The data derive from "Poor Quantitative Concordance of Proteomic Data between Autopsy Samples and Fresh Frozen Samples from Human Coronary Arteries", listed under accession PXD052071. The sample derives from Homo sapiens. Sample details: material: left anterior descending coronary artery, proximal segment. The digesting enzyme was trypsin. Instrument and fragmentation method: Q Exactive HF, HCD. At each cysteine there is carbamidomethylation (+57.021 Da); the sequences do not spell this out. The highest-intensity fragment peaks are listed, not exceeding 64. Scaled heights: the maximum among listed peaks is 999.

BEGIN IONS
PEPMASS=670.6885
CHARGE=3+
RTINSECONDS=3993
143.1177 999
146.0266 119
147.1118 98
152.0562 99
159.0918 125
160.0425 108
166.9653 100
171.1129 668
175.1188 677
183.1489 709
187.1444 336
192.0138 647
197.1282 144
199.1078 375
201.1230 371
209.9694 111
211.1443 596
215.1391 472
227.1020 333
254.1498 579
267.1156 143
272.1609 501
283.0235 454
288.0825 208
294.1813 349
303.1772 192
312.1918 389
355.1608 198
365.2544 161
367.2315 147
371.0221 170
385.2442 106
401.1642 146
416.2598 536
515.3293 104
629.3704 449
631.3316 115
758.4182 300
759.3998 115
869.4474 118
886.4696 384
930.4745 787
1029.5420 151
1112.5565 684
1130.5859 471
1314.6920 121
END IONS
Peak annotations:
143.1177,a2
171.1129,b2
175.1188,y1
183.1489,int LP-CO
187.1444,int LT-CO
197.1282,int LT-H2O
199.1078,int PE-CO
211.1443,int LP
215.1391,int LT
227.1020,int PE
254.1498,b3-H2O
272.1609,b3
288.0825,int DGD
303.1772,y2
355.1608,int PEQ
367.2315,b4-H2O
385.2442,b4
401.1642,int LDGD
416.2598,y3
515.3293,y4
629.3704,y5
758.4182,y6
869.4474,y7-NH3
886.4696,y7
1112.5565,y9
Top hit: GLTLLDGDLPEQENVLQR
Est. probability: 99%
Other candidates: nothing close
Formula: C86H144N24O31
Precursor mass error: +0.4 ppm
Bond coverage: 11 of 17
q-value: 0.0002
From protein: Perilipin-1 (PLIN1, O60240)
Neutral mass: 2009.044 Da